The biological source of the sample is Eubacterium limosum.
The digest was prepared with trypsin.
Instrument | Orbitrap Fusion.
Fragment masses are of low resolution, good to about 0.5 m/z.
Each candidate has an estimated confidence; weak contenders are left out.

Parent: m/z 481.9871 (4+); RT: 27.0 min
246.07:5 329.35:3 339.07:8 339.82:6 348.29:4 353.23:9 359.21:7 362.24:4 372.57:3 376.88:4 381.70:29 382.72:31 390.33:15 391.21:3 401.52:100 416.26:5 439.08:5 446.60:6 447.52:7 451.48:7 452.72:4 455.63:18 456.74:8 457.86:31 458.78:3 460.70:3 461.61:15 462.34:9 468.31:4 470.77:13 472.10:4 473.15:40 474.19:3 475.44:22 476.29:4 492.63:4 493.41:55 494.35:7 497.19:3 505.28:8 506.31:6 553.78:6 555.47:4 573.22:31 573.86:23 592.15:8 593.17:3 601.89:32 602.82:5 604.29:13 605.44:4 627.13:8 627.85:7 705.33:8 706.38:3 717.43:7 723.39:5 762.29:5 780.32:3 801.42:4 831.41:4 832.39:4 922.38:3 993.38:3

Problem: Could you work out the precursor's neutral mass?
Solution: Evaluating 4 × (m/z − 1.00728) gives 1923.919 Da.

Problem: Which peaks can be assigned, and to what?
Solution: 381.70 = b7-H2O²⁺ | 382.72 = y10³⁺ | 401.52 = y11³⁺ or y7²⁺ | 457.86 = y8²⁺ | 461.61 = b8-H2O²⁺ | 470.77 = b8²⁺ | 493.41 = y9²⁺ | 573.22 = y10²⁺ | 601.89 = y11²⁺ | 705.33 = b6-H2O | 706.38 = b6-H2O 13C | 780.32 = b7 | 801.42 = y7

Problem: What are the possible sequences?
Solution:
#1 ELHDDLGC[+57.0215]AIPSHGYLK (very strong)

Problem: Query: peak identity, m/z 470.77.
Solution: The ion b8²⁺ accounts for m/z 470.77: the first 8 residues (ELHDDLGC), charge 2+.

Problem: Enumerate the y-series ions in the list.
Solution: y7, y8, y9, y10 and y11.

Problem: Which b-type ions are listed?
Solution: b7 and b8.

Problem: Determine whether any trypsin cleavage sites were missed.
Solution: No.